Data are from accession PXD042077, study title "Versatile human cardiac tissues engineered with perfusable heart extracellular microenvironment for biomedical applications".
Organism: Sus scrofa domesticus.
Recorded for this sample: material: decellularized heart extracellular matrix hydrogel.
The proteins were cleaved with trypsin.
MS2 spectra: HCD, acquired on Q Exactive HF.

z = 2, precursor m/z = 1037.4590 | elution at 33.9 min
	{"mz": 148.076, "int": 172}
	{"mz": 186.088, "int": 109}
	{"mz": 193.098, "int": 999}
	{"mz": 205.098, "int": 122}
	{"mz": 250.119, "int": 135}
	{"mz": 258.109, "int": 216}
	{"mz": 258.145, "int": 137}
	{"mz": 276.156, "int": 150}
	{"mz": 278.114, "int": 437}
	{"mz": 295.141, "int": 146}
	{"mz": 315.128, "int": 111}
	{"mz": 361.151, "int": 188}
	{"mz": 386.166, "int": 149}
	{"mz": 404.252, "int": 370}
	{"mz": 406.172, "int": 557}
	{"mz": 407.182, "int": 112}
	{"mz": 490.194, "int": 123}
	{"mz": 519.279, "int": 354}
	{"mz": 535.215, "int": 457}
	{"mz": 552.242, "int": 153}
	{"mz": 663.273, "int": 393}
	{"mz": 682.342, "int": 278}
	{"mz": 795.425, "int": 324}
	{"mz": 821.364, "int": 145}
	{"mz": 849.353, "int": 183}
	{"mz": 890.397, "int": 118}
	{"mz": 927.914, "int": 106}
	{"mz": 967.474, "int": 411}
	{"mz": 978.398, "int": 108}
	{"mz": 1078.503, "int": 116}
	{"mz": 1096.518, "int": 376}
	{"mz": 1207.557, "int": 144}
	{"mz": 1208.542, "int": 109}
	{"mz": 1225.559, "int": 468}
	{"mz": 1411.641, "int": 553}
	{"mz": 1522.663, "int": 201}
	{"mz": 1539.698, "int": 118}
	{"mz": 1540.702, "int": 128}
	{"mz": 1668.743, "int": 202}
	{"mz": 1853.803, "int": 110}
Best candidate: [Carbamidomethyl]-YGQEQWEEGDLYDKEK
Posterior probability: 0.75
Neutral mass: 2072.903 Da
Interpreted peaks: 186.088 -> internal GQ, 193.098 -> a1, 250.119 -> a2, 258.109 -> internal QE, 258.145 -> y2-H2O, 276.156 -> y2, 278.114 -> b2, 315.128 -> internal GQE, 386.166 -> internal QEQ, 404.252 -> y3, 406.172 -> b3, 519.279 -> y4, 535.215 -> b4, 663.273 -> b5, 682.342 -> y5, 795.425 -> y6, 821.364 -> a6, 849.353 -> b6, 890.397 -> y14-NH3++, 967.474 -> y8, 978.398 -> b7, 1078.503 -> y9-H2O, 1096.518 -> y9, 1207.557 -> y10-H2O, 1208.542 -> y10-NH3, 1225.559 -> y10, 1411.641 -> y11, 1522.663 -> y12-NH3, 1539.698 -> y12, 1540.702 -> y12 isotope, 1668.743 -> y13